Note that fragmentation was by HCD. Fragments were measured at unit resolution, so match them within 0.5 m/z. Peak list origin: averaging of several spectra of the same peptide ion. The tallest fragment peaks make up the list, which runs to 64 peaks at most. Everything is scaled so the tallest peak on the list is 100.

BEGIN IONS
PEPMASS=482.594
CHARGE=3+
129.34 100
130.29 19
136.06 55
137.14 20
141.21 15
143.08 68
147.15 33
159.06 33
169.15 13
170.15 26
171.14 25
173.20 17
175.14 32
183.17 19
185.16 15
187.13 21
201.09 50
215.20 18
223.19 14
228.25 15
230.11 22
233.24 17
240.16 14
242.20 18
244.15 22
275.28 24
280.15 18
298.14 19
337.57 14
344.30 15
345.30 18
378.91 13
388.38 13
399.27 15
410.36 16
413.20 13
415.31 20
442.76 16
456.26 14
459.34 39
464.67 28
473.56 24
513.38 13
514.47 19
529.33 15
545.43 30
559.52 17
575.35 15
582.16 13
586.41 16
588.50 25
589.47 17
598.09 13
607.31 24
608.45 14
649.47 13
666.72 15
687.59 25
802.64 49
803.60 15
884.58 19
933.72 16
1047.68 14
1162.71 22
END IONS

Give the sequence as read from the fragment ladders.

The precursor has m/z 482.594 and charge 3+, which gives a neutral mass of 1444.760 Da.

y series from the C-terminal end, starting value H2O + H+ (19.018):
y1 147.15: +128.13 = K/Q
y2 275.28: +128.13 = K/Q
y3 388.38: +113.10 = L/I
y4 459.34: +70.96 = A
y5 588.50: +129.16 = E
y6 687.59: +99.09 = V
y7 802.64: +115.05 = D
y8 933.72: +131.08 = M
y9 1047.68: +113.96 = N
y10 1162.71: +115.03 = D
The last y ion falls 283.06 short of MH+, which corresponds to maybe P + W; order not shown

b fragments, read from the N-terminus, starting with one proton (1.007):
b(n) 399.27: +398.26 = an unread stretch
b(n) 513.38: +114.11 = N

From these steps alone: [283.06 Da]DNMDVEAL(K/Q)(K/Q). I and L are not distinguished.

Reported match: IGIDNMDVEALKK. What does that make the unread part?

The gap of 283.06 is IGI, calculated 283.190.
Its calculated mass is 1444.760 Da, and the precursor gives 1444.760.

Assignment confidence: 99%
Matched peaks: y(1)-H2O 129.34; a(2) 143.08; y(1) 147.15; y(6) 3+ or y(4) 2+ 230.11; y(2) 275.28; y(6) 2+ 344.30; y(3) 388.38; b(4) 399.27; y(4) 459.34; b(5) 513.38; y(10) 2+ 582.16; b(11) 2+ 586.41; y(5) 588.50; y(6) 687.59; y(7) 802.64; y(7) iso1 803.60; y(8) 933.72; y(9) 1047.68; y(10) 1162.71